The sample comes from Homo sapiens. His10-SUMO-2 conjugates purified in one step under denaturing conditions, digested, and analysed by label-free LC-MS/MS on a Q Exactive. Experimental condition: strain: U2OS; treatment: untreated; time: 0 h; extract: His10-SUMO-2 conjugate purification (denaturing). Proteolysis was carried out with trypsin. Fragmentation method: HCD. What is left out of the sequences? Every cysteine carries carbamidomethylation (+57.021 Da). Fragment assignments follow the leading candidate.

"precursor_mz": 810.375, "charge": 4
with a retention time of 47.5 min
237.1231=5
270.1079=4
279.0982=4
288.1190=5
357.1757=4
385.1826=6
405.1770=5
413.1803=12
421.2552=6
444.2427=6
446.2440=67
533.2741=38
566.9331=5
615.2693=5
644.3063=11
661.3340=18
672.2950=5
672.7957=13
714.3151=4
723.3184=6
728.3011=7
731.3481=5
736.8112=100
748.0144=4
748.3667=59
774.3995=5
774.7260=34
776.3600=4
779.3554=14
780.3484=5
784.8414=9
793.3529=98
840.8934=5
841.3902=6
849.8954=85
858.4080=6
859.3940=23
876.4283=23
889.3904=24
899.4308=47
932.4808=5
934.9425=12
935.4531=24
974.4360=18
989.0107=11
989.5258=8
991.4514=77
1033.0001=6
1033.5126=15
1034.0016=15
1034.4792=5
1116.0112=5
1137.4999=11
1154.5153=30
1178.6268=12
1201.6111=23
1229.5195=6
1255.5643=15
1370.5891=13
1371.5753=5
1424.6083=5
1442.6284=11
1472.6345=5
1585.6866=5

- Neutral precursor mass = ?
  3237.471 Da, from (m/z − 1.00728) × 4.

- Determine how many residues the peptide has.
  Length: 29 residues.

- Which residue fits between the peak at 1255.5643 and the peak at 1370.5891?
  The spacing comes out at 115.0248. That corresponds to aspartate (D), residue mass 115.0269.

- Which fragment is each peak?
  * 736.8112 = b13^2
* 793.3529 = b14^2
* 849.8954 = b15^2
* 991.4514 = y9
* 446.2440 = y4
* 748.3667 = y7
* 899.4308 = b16^2
* 533.2741 = y5
* 1154.5153 = y10
* 889.3904 = b8
* 876.4283 = y8
* 859.3940 = y8-NH3
* 661.3340 = y6
* 1255.5643 = y11
* 1370.5891 = y12
* 413.1803 = b4
* 934.9425 = b17^2
* 644.3063 = y6-NH3
* 784.8414 = b14-NH3^2
* 728.3011 = b13-NH3^2
* 858.4080 = y8-H2O
* 385.1826 = a4
* 1229.5195 = b11
* 841.3902 = b15-NH3^2
* 672.2950 = b12^2
* 615.2693 = b11^2
* 1034.4792 = b19-NH3^2
* 1424.6083 = y13-NH3
* 840.8934 = b15-H2O^2
* 1585.6866 = b14
* 288.1190 = internal-ADT
* 1116.0112 = b20-NH3^2
* 566.9331 = b15^3
* 279.0982 = internal-YD
* 357.1757 = internal-NEI
* 270.1079 = internal-ADT-H2O

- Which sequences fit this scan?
  #1 SSTHPQHNPNENEILVADTYDQSQSPMAK - 0.99

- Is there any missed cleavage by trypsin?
  Count: 0.

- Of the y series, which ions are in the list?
  y4, y5, y6, y7, y8, y9, y10, y11 and y12.